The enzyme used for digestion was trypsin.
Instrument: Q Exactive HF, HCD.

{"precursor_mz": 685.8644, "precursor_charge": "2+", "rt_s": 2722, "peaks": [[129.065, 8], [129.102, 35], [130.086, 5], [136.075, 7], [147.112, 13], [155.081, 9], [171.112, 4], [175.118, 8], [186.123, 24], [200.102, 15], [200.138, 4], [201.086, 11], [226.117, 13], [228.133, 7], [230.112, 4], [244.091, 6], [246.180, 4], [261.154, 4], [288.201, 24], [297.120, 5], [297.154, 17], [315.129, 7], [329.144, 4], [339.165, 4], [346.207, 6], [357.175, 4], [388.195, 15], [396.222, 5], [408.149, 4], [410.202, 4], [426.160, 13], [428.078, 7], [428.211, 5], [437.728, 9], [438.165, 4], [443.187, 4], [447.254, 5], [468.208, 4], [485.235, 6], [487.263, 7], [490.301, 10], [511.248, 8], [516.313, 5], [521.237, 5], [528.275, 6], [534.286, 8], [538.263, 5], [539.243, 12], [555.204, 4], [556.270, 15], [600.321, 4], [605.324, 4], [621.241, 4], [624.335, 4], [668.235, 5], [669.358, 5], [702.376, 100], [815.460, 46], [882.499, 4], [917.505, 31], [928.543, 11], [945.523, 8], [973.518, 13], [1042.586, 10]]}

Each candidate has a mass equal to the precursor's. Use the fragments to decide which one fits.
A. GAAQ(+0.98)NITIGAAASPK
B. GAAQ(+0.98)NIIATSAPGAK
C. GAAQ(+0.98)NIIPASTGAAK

Option C.

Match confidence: 98%
Fragment matches: 129.07 (b2); 129.10 (y1-H2O); 130.09 (y1-NH3); 147.11 (y1); 200.10 (b3); 200.14 (y2-H2O); 201.09 (internal AQ(+0.98)); 228.13 (internal NI); 230.11 (internal TGA); 244.09 (internal Q(+0.98)N); 315.13 (internal AQ(+0.98)N); 329.14 (b4); 346.21 (y4); 357.18 (internal Q(+0.98)NI); 426.16 (b5-NH3); 428.21 (internal AQ(+0.98)NI); 443.19 (b5); 447.25 (y5); 485.24 (internal PASTGA); 528.28 (a6); 534.29 (y6); 538.26 (b6-H2O); 539.24 (b6-NH3); 556.27 (b6); 605.32 (y7); 669.36 (b7); 702.38 (y8); 815.46 (y9); 928.54 (y10); 1042.59 (y11)